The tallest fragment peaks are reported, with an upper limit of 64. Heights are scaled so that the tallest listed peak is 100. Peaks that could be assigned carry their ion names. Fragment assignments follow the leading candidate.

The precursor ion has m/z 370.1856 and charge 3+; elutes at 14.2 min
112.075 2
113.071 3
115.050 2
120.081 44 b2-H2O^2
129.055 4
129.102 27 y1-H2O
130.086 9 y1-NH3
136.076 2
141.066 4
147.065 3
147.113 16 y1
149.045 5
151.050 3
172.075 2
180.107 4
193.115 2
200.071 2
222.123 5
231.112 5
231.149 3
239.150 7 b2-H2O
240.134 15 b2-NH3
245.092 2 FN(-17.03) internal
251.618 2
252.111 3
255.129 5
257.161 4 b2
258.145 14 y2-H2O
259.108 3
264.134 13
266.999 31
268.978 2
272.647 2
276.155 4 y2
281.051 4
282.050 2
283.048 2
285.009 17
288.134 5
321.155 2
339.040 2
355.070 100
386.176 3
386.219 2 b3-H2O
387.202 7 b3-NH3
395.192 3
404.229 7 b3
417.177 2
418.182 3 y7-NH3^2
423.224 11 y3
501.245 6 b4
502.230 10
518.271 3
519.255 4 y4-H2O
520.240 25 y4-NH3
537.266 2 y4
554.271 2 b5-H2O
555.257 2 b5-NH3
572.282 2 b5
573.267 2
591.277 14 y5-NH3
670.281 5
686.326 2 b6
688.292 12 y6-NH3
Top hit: KQFN(-17.03)ANFEK 20% or KQFNAN(-17.03)FEK 15%
These differ only in where the modification sits.

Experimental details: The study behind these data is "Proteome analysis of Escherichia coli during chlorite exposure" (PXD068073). The material is from Escherichia coli. Enzymatic digestion was performed using trypsin. Spectrometer: Orbitrap Astral.